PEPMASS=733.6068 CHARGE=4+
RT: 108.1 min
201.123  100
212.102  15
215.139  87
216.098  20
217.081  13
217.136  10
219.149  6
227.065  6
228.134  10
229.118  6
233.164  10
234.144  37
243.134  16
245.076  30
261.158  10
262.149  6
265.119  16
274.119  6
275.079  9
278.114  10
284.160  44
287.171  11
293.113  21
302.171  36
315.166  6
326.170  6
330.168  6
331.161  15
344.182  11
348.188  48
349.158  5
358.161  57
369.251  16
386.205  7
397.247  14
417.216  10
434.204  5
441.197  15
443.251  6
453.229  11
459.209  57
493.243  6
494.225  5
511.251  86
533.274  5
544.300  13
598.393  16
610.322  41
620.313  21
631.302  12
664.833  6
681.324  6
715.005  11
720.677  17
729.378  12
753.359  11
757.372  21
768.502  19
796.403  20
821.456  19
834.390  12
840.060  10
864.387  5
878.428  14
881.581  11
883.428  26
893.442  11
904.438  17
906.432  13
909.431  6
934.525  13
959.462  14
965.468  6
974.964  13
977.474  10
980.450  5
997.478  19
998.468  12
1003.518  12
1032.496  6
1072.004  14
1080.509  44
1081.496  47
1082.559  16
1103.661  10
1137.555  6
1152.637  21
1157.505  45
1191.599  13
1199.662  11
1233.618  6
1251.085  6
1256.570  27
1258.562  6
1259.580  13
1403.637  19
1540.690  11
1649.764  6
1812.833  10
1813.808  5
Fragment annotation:
m/z 201.123: b_2
m/z 212.102: int PN
m/z 215.139: int LT
m/z 217.081: int ED-CO
m/z 227.065: int ED-H2O
m/z 229.118: int DI
m/z 234.144: y_2
m/z 243.134: int LE
m/z 245.076: int ED
m/z 274.119: int SW
m/z 275.079: int C[+57.0215]N
m/z 278.114: int YN
m/z 284.160: b_3-H2O
m/z 302.171: b_3
m/z 326.170: int DIP
m/z 331.161: y_3-NH3
m/z 344.182: int TLE
m/z 348.188: y_3
m/z 358.161: int LED
m/z 397.247: b_4-H2O
m/z 459.209: int TLED
m/z 493.243: y_4-H2O
m/z 494.225: y_4-NH3
m/z 511.251: y_4
m/z 544.300: b_5
m/z 610.322: y_5
m/z 620.313: int PNHGTI
m/z 631.302: b_12-NH3++
m/z 720.677: y_18+++
m/z 796.403: y_6
m/z 883.428: y_7
m/z 906.432: y_15++
m/z 959.462: b_17-NH3++
m/z 974.964: y_16++
m/z 980.450: y_8-NH3
m/z 997.478: y_8
m/z 1072.004: y_18-NH3++
m/z 1080.509: y_18++
m/z 1157.505: y_9
m/z 1256.570: y_10
m/z 1403.637: y_11
m/z 1540.690: y_12
Call: SLTLEDIPNHGTIHFVC[+57.0215]NSWVYNSK, probability 99%
Modifications: carbamidomethylation on C17 | Chemical formula: C131H195N35O40S | Theoretical neutral mass: 2930.4021 Da | Explained intensity: 63% | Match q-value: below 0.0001
Probable co-eluting peptide: SAGVAFITQGQLFK (2+, m/z 733.90): b_3 216.098, b_4 315.166, b_5 386.205, b_6 533.274, y_7 821.456, y_10 1152.637

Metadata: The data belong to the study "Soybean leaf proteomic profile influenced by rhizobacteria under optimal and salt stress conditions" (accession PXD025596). The material is from Glycine max. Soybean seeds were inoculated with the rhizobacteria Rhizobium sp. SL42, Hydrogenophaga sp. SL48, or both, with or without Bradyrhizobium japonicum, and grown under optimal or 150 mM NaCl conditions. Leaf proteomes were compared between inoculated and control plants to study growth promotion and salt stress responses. Conditions of this sample: material: leaf; setting: growth chamber, vermiculite; time: 28 days after planting. Protein digestion was performed with trypsin. Instrument used: Q Exactive HF.